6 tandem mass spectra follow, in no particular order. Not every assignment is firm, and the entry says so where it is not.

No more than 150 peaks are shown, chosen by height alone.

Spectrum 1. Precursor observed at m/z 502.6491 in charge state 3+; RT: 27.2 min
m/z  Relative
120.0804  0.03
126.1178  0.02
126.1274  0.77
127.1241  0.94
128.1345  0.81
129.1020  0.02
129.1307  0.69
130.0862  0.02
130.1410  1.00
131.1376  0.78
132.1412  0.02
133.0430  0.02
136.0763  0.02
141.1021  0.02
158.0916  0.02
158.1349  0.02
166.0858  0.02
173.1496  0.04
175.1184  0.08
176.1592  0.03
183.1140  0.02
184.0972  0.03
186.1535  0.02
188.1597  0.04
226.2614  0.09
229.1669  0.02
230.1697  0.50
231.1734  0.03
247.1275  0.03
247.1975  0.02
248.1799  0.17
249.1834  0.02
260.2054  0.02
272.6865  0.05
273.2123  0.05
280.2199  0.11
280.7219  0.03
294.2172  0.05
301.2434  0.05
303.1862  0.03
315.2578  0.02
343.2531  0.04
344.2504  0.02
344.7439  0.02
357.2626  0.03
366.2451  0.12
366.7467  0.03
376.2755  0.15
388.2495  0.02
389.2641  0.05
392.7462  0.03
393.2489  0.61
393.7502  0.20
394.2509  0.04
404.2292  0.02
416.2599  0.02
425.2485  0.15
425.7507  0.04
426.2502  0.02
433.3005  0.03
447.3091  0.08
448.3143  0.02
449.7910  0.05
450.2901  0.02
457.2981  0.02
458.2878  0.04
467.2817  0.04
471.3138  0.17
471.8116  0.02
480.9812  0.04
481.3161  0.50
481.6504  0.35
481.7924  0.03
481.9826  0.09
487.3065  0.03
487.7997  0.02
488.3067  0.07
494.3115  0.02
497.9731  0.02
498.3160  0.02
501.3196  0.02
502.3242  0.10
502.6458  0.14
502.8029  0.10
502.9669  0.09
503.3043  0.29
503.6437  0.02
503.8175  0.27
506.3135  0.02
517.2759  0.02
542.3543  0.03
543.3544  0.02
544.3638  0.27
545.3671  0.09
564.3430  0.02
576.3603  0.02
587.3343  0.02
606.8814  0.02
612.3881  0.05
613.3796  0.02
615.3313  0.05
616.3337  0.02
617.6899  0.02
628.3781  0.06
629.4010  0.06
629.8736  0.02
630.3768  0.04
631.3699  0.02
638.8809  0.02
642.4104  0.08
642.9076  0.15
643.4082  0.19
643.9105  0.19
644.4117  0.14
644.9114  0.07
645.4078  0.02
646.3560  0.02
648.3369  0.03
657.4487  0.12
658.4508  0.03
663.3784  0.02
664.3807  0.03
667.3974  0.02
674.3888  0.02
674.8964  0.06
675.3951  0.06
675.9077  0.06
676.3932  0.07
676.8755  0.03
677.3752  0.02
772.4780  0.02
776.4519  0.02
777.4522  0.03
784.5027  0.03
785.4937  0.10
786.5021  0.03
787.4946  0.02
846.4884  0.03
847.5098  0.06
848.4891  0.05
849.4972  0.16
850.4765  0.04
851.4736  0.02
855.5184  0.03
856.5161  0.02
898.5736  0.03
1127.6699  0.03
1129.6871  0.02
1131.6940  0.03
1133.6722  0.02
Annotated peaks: 126.1178 [reporter]; 126.1274 [reporter]; 127.1241 [reporter]; 128.1345 [reporter]; 129.1307 [reporter]; 130.1410 [reporter]; 131.1376 [reporter]; 132.1412 [reporter 13C]; 230.1697 [whole tag]; 231.1734 [whole tag 13C]; 272.6865 [y3++]; 294.2172 [b1++]; 376.2755 [y1]; 425.2485 [b3++]; 425.7507 [b3++ 13C]; 426.2502 [b3++ 13C2]; 447.3091 [y2]; 448.3143 [y2 13C]; 481.3161 [precursor-CH4SO+++]; 481.6504 [precursor-CH4SO+++ 13C]; 481.7924 [b4++]; 481.9826 [precursor-CH4SO+++ 13C2]; 502.6458 [precursor+++]; 544.3638 [y3]; 545.3671 [y3 13C]; 657.4487 [y4]; 658.4508 [y4 13C]; 772.4780 [y5]; 785.4937 [b3-CH4SO]; 786.5021 [b3-CH4SO 13C]; 849.4972 [b3]; 855.5184 [y6-CH4SO]; 856.5161 [y6-CH4SO 13C]; 898.5736 [b4-CH4SO]
Putative peptide: (tmt)-K(tmt)M(ox)DIPAK(tmt), 0.99

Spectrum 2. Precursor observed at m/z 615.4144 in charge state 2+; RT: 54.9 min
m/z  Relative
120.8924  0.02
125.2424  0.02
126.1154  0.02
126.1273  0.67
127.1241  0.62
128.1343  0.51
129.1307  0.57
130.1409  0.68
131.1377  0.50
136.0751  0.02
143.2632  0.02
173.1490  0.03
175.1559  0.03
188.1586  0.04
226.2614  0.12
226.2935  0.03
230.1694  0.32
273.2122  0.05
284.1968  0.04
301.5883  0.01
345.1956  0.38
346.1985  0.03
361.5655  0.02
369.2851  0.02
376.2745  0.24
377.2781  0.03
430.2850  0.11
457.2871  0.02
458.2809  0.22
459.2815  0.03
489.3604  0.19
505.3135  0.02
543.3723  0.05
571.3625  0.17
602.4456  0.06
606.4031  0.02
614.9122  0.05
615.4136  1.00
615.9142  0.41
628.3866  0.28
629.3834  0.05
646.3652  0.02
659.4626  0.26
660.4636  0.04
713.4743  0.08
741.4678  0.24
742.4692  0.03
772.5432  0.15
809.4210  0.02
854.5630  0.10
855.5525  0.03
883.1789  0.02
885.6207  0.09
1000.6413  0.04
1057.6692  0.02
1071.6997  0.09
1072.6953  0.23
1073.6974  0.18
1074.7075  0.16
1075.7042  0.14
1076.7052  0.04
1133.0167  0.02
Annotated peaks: 126.1154 [reporter]; 126.1273 [reporter]; 127.1241 [reporter]; 128.1343 [reporter]; 129.1307 [reporter]; 130.1409 [reporter]; 131.1377 [reporter]; 230.1694 [whole tag]; 284.1968 [int. LLG]; 345.1956 [b1]; 346.1985 [b1 13C]; 376.2745 [y1]; 377.2781 [y1 13C]; 430.2850 [a2]; 458.2809 [b2]; 459.2815 [b2 13C]; 489.3604 [y2]; 543.3723 [a3]; 571.3625 [b3]; 602.4456 [y3]; 606.4031 [precursor-H2O++]; 615.4136 [precursor++]; 615.9142 [precursor++ 13C]; 628.3866 [b4]; 659.4626 [y4]; 660.4636 [y4 13C]; 713.4743 [a5]; 741.4678 [b5]; 742.4692 [b5 13C]; 772.5432 [y5]; 854.5630 [b6]; 885.6207 [y6]
Putative peptide: (tmt)-DLLGIIK(tmt), 0.50; else (tmt)-DLLGLLK(tmt), 0.50

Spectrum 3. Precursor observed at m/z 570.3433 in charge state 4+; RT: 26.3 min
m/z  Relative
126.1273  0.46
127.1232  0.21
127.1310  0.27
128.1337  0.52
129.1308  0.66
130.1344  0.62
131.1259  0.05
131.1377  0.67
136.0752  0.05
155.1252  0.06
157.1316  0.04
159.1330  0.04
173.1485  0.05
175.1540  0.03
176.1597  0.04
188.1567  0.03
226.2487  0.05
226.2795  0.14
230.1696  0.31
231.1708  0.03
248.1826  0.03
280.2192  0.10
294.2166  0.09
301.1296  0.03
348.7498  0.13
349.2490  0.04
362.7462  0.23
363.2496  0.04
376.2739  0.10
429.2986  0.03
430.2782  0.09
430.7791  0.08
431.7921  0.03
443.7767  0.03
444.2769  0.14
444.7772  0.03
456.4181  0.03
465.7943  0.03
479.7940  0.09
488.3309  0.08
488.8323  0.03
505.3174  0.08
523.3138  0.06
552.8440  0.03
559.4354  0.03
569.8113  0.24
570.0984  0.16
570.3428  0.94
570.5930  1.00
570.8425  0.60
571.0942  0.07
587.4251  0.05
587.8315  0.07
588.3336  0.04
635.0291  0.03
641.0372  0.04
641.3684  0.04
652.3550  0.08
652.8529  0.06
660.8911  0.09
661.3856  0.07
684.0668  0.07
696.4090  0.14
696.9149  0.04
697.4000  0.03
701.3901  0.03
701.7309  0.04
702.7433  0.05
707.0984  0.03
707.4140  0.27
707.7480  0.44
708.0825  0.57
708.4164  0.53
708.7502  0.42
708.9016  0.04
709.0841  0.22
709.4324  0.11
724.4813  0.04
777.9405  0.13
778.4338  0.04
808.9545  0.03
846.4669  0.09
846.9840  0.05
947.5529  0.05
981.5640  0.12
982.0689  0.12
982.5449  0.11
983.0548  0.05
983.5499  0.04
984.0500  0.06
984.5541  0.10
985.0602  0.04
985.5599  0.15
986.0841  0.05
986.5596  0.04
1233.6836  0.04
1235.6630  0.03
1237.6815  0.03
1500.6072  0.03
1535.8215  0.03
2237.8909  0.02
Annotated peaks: 126.1273 [reporter]; 127.1232 [reporter]; 127.1310 [reporter]; 128.1337 [reporter]; 129.1308 [reporter]; 130.1344 [reporter]; 131.1377 [reporter]; 136.0752 [imm Y]; 230.1696 [whole tag]; 231.1708 [whole tag 13C]; 294.2166 [b1++]; 362.7462 [b2++]; 363.2496 [b2++ 13C]; 376.2739 [y1]; 431.7921 [y3++]; 444.2769 [b3++]; 444.7772 [b3++ 13C]; 479.7940 [b4++]; 488.3309 [y4++]; 488.8323 [y4++ 13C]; 505.3174 [y2]; 523.3138 [b5++]; 559.4354 [a1]; 570.3428 [precursor++++]; 570.5930 [precursor++++ 13C]; 570.8425 [precursor++++ 13C2]; 571.0942 [precursor++++ 13C3]; 587.4251 [b1]; 587.8315 [b6++]; 588.3336 [b6++ 13C]; 635.0291 [b10+++]; 652.3550 [b7++]; 652.8529 [b7++ 13C]; 660.8911 [y7++]; 696.4090 [y8++]; 696.9149 [y8++ 13C]; 708.9016 [b8++]; 724.4813 [b2]; 777.9405 [y9++]; 846.4669 [y10++]
Putative peptide: (tmt)-K(tmt)HYASEEIK(tmt)EK(tmt), 0.99

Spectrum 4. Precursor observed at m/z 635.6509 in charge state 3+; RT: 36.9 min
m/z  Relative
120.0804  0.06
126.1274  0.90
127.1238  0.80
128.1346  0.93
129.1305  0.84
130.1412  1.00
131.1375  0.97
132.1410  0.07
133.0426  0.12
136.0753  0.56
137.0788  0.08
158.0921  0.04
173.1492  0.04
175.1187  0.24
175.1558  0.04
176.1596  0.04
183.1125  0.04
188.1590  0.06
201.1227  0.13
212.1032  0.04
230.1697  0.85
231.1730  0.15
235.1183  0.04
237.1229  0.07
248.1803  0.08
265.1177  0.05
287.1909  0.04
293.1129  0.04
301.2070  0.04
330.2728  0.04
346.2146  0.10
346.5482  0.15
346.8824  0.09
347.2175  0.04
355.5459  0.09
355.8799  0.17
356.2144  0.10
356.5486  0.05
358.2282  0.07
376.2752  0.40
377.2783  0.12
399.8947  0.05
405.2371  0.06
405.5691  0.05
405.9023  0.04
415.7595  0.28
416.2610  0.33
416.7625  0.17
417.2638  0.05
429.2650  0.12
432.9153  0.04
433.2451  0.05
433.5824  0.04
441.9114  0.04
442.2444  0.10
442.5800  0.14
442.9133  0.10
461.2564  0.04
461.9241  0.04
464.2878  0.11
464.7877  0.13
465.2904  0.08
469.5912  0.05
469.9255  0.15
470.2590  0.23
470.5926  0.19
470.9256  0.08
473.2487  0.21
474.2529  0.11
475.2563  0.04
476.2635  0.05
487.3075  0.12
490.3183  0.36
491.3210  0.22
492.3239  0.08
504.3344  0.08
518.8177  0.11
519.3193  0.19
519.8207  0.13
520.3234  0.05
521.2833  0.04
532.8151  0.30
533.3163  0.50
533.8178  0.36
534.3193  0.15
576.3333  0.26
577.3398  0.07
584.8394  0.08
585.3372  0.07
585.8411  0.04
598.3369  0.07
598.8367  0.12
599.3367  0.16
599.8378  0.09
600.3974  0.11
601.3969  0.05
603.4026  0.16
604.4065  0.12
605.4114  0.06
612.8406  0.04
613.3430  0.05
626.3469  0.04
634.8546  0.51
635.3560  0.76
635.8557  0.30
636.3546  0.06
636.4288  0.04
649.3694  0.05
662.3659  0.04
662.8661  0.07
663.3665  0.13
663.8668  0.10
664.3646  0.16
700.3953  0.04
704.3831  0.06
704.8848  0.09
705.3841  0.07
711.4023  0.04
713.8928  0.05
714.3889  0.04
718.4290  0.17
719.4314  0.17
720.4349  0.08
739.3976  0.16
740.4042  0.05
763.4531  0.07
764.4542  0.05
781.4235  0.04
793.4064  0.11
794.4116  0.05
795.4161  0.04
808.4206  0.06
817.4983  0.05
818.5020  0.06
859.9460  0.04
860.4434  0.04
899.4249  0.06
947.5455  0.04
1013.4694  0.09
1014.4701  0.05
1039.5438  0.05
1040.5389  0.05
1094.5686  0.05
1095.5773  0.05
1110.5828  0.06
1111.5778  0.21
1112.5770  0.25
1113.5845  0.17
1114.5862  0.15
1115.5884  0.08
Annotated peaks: 120.0804 [imm F]; 126.1274 [reporter]; 127.1238 [reporter]; 128.1346 [reporter]; 129.1305 [reporter]; 130.1412 [reporter]; 131.1375 [reporter]; 132.1410 [reporter 13C]; 133.0426 [imm C(cam)]; 136.0753 [imm Y]; 137.0788 [imm Y 13C]; 230.1697 [whole tag]; 231.1730 [whole tag 13C]; 358.2282 [b1]; 376.2752 [y1]; 377.2783 [y1 13C]; 429.2650 [b2]; 487.3075 [y2-NH3]; 504.3344 [y2]; 576.3333 [b3]; 577.3398 [b3 13C]; 664.3646 [y3]; 711.4023 [a4]; 739.3976 [b4]; 740.4042 [b4 13C]; 793.4064 [y4]; 794.4116 [y4 13C]; 795.4161 [y4 13C2]; 899.4249 [b5]; 1013.4694 [b6]; 1014.4701 [b6 13C]
Putative peptide: (tmt)-QAFYC(cam)NVEC(cam)QK(tmt), 0.99

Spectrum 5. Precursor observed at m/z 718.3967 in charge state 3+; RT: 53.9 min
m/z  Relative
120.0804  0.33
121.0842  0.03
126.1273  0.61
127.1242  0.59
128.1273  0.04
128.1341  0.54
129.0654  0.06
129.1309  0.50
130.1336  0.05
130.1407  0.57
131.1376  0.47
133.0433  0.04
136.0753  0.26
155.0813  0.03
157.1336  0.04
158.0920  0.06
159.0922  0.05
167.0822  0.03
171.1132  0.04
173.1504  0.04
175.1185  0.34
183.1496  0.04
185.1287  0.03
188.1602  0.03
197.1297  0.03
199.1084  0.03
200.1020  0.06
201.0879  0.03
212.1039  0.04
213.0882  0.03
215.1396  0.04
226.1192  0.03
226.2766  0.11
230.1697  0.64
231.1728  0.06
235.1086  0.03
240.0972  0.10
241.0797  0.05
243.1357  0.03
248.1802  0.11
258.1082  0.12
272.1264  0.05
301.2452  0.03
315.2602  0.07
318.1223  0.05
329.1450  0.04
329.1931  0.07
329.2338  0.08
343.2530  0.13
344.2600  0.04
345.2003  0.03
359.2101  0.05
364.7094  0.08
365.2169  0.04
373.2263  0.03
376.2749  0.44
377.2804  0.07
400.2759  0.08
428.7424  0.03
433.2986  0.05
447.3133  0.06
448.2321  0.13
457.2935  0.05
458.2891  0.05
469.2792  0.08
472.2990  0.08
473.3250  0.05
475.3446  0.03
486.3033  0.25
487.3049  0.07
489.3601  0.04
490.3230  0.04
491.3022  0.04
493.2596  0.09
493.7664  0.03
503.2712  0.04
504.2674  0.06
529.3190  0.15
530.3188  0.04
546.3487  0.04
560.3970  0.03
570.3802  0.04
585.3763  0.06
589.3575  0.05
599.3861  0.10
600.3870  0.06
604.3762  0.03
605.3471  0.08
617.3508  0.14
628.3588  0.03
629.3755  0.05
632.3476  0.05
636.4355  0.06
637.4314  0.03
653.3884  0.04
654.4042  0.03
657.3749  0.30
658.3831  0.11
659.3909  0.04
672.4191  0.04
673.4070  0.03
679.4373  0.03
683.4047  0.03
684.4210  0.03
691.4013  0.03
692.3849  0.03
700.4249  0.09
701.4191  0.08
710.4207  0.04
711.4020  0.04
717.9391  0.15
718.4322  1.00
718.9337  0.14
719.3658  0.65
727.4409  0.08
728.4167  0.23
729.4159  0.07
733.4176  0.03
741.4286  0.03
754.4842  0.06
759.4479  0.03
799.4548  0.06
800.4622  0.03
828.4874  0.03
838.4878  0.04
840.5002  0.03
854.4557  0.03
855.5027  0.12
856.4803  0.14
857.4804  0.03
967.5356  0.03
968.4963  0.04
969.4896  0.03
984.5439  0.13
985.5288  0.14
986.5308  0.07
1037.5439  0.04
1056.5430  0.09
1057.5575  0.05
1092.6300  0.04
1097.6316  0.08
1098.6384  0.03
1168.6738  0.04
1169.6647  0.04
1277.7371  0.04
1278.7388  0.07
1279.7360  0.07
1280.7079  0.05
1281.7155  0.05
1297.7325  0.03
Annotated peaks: 126.1273 [reporter]; 127.1242 [reporter]; 128.1273 [reporter]; 128.1341 [reporter]; 129.1309 [reporter]; 130.1336 [reporter]; 130.1407 [reporter]; 131.1376 [reporter]; 158.0920 [y1-NH3]; 175.1185 [y1]; 230.1697 [whole tag]; 231.1728 [whole tag 13C]; 301.2452 [a1]; 329.1450 [int. AEQ]; 329.2338 [b1]; 400.2759 [b2]; 469.2792 [y4-NH3]; 486.3033 [y4]; 487.3049 [y4 13C]; 529.3190 [b3]; 530.3188 [b3 13C]; 599.3861 [y5]; 600.3870 [y5 13C]; 657.3749 [b4]; 658.3831 [b4 13C]; 659.3909 [b4 13C2]; 710.4207 [y6-NH3]; 727.4409 [y6]; 728.4167 [b5]; 729.4159 [b5 13C]; 838.4878 [y7-NH3]; 855.5027 [y7]; 856.4803 [b6]; 857.4804 [b6 13C]; 968.4963 [b7-NH3]; 984.5439 [y8]; 985.5288 [b7]; 986.5308 [b7 13C]; 1056.5430 [b8]; 1097.6316 [y9]; 1098.6384 [y9 13C]; 1168.6738 [y10]
Putative peptide: (tmt)-VAEQAQEALEQQLPTLR, 0.99

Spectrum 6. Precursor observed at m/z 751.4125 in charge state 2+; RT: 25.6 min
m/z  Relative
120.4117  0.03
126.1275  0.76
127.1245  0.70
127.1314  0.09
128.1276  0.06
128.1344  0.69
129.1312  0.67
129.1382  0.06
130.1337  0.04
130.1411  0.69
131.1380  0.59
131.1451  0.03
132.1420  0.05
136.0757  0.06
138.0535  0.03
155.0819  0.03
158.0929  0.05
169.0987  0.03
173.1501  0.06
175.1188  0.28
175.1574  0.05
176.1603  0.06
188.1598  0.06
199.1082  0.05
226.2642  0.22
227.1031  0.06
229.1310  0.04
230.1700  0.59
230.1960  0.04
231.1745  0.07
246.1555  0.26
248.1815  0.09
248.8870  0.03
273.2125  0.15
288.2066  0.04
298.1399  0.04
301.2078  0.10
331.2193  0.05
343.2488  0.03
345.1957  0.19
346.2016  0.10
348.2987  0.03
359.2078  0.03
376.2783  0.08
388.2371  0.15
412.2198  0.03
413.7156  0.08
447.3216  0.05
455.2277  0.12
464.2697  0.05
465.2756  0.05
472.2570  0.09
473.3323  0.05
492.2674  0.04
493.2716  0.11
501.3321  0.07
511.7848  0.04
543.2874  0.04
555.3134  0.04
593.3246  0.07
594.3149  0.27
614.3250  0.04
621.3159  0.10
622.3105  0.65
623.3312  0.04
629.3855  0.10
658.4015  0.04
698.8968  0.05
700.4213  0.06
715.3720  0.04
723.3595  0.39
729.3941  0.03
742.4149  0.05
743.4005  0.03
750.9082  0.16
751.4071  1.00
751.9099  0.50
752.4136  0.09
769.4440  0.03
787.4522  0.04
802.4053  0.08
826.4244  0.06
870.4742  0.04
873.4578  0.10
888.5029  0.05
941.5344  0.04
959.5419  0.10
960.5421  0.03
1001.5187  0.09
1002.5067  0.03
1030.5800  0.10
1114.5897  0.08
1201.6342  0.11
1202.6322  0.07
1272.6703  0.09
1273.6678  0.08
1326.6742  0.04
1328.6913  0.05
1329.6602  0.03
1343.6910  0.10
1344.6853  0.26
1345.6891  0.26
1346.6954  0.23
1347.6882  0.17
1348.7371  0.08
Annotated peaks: 126.1275 [reporter]; 127.1245 [reporter]; 127.1314 [reporter]; 128.1276 [reporter]; 128.1344 [reporter]; 129.1312 [reporter]; 129.1382 [reporter]; 130.1337 [reporter]; 130.1411 [reporter]; 131.1380 [reporter]; 131.1451 [reporter]; 132.1420 [reporter 13C]; 158.0929 [y1-NH3]; 175.1188 [y1]; 229.1310 [y2-NH3]; 230.1700 [whole tag]; 231.1745 [whole tag 13C]; 246.1555 [y2]; 273.2125 [a1]; 298.1399 [int. APE]; 301.2078 [b1]; 388.2371 [b2]; 455.2277 [y4-NH3]; 472.2570 [y4]; 473.3323 [a3]; 501.3321 [b3]; 543.2874 [y5]; 614.3250 [y6]; 629.3855 [b4]; 700.4213 [b5]; 715.3720 [y7]; 742.4149 [precursor-H2O++]; 769.4440 [b6-H2O]; 787.4522 [b6]; 802.4053 [y8]; 870.4742 [b7-H2O]; 873.4578 [y9]; 888.5029 [b7]; 941.5344 [b8-H2O]; 959.5419 [b8]; 960.5421 [b8 13C]; 1001.5187 [y10]; 1030.5800 [b9]; 1114.5897 [y11]; 1201.6342 [y12]; 1202.6322 [y12 13C]
Putative peptide: (tmt)-ASLQASTAAPEAR, 0.99

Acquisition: This sample is of Homo sapiens origin. Digestion enzyme: trypsin. MS2 spectra: HCD, acquired on Orbitrap Fusion.